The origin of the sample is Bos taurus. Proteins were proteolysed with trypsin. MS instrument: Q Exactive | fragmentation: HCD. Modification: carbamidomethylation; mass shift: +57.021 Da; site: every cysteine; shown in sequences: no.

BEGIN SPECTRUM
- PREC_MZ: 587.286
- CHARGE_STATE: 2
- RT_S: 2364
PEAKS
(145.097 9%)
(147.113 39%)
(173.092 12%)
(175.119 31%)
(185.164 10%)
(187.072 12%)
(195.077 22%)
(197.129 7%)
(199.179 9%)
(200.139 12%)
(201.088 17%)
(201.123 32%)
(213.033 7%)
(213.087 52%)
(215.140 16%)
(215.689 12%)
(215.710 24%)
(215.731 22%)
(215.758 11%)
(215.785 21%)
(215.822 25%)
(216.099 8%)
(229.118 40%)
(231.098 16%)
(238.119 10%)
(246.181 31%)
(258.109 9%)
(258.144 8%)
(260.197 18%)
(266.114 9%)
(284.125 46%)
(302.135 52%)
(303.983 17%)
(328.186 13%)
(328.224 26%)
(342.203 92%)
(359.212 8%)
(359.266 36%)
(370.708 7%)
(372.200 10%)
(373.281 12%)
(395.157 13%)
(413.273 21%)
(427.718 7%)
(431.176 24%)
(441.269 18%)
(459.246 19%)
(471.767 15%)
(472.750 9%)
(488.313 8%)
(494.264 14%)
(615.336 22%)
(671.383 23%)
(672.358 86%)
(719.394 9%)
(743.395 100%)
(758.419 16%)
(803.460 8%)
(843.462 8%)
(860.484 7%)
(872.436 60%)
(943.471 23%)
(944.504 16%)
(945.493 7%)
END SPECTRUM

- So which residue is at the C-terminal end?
  R = arginine.

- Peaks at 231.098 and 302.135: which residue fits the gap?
  Taking the difference yields 71.037, in agreement with alanine (A), residue mass 71.037.

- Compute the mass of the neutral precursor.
  From (m/z − 1.00728) × 2 we get 1172.557 Da.

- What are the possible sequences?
  (ac)-STAEAGGVFHR (0.99)

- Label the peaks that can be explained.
  - y1, 175.12
- b2-H2O, 213.09
- b2, 231.10
- internal-EAG, 258.11
- b3-H2O, 284.13
- b3, 302.14
- y7(2+), 372.20
- y8-H2O(2+), 427.72
- b4, 431.18
- y3, 459.25
- y5, 615.34
- y6, 672.36
- y7, 743.40
- y8, 872.44
- y9, 943.47

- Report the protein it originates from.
  Serine/threonine-protein phosphatase CPPED1 (CPPED1, Q58DC0), residues 2 to 12.

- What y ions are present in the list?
  y1, y3, y5, y6, y7, y8 and y9.

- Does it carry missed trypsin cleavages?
  No, none.